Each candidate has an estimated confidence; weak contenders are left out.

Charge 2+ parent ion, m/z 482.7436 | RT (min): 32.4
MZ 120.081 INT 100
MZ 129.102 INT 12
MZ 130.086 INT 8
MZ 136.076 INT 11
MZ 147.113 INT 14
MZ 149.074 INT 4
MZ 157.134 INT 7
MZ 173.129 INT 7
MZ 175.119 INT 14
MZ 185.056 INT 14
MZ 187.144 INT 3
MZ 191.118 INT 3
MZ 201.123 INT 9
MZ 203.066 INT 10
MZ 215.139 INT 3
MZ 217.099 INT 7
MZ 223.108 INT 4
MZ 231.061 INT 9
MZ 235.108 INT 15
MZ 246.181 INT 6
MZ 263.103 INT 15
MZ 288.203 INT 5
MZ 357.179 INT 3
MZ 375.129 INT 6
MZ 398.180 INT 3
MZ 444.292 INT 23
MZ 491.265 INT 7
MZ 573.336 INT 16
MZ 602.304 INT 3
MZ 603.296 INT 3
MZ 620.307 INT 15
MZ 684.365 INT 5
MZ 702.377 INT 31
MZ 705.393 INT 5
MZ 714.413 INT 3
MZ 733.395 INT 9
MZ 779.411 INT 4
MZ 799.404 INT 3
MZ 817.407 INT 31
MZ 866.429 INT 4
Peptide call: FDEEGVLR (99%)
Modifications: none | Calculated monoisotopic mass: 963.4662 Da | Precursor error: +6.7 ppm | Matched intensity: 57% | Residues the ladder does not order: G5-V6
Marked peaks:
| m/z | ion |
|---|---|
| 120.081 | Imm-F |
| 175.119 | y1 |
| 235.108 | a2 |
| 263.103 | b2 |
| 288.203 | y2 |
| 444.292 | y4 |
| 573.336 | y5 |
| 684.365 | y6-H2O |
| 702.377 | y6 |
| 799.404 | y7-H2O |
| 817.407 | y7 |

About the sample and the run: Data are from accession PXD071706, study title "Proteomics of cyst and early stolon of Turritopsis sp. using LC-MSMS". Sample conditions: organism: Turritopsis sp; material: early stolon; treatment: mechanical injury. Digestion enzyme: trypsin. The peptide ions were fragmented by HCD; the mass spectrometer was LTQ Orbitrap.